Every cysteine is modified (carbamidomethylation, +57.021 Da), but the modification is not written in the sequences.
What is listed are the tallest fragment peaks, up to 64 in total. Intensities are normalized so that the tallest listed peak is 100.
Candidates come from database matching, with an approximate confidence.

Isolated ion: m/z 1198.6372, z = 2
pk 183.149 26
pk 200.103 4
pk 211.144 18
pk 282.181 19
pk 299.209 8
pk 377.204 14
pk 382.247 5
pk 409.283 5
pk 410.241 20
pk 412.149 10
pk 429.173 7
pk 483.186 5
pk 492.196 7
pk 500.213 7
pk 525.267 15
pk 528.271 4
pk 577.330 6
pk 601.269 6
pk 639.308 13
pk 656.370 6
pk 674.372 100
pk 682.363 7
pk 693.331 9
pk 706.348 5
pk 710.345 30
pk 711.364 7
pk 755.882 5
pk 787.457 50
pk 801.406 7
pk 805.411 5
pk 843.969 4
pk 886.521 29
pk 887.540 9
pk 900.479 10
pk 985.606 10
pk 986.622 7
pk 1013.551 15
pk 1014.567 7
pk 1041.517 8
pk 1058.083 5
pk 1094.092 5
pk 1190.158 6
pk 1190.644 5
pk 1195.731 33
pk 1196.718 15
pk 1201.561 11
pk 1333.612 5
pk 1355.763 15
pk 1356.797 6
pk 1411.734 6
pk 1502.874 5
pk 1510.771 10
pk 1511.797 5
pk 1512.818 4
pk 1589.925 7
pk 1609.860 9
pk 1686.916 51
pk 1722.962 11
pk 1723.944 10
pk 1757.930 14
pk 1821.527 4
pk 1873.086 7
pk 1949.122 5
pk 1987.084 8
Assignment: PIAQN(+0.98)NAPSFCPLVVLPSLTEK [high, 95%]
Mods: deamidation on N5
Formula: C108H174N26O33S
Share of listed intensity explained: 58%
Bonds covered: 12 of 21
Observed mass: 2395.260 Da
Stretches of unproven order: P1-I2, P8-F10, P12-V14, P17-L19, T20-K22
Matched peaks: 183.149 = a2, 200.103 = int(AQ), 211.144 = b2, 282.181 = b3, 377.204 = y3, 382.247 = a4, 409.283 = int(PLVV), 410.241 = b4, 429.173 = int(AQN(+0.98)N), 525.267 = b5, 528.271 = int(PSLTE), 639.308 = b6, 674.372 = y6, 710.345 = b7, 787.457 = y7, 843.969 = y15²⁺, 886.521 = y8, 1195.731 = y11, 1355.763 = y12, 1686.916 = y15

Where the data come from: Sample organism: Homo sapiens. Cleaved with trypsin. Dissociation method: HCD.